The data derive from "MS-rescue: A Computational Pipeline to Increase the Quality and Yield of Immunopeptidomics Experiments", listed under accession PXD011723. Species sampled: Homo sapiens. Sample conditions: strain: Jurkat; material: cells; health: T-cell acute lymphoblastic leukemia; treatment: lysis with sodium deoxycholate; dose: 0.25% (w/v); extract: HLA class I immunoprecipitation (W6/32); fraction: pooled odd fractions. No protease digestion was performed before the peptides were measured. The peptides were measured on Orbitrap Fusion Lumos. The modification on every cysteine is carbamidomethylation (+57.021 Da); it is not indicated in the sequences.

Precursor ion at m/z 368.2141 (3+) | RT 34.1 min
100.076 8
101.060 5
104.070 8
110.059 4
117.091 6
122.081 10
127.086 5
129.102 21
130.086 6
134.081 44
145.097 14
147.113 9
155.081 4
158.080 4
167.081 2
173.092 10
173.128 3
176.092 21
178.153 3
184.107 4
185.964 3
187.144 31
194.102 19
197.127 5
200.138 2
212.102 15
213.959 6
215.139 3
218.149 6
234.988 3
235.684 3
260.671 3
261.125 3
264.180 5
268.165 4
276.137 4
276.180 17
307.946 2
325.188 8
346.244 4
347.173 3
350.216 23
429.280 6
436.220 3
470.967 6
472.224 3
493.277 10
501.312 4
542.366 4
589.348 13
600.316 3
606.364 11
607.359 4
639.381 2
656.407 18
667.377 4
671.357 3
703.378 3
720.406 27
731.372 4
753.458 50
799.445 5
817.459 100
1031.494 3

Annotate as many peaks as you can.
129.102: y1-18 | 130.086: y1-17 | 145.097: a2 | 147.113: y1 | 155.081: b2-18 | 173.092: b2 | 200.138: y2-18 | 218.149: y2 | 268.165: b3-18 | 325.188: internal-LPN | 346.244: y3 | 347.173: internal-M[+15.9949]KA | 429.280: y4-64 | 472.224: internal-PNIM[+15.9949] | 493.277: y4 | 542.366: y5-64 | 600.316: internal-PNIM[+15.9949]K | 606.364: y5 | 656.407: y6-64 | 671.357: internal-PNIM[+15.9949]KA | 703.378: y6-17 | 720.406: y6 | 753.458: y7-64 | 817.459: y7

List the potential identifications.
ATLPNIM[+15.9949]KAK
Confidence: 0.99

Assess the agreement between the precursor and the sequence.
The m/z should be 368.2145 in theory, so the error is -1.0 ppm.

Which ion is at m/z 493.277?
The identity of the m/z 493.277 peak is y4: the last 4 residues (MKAK), charge 1+.

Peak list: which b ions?
b2.

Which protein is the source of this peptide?
Electron transfer flavoprotein subunit beta (ETFB, P38117), residues 193 to 202.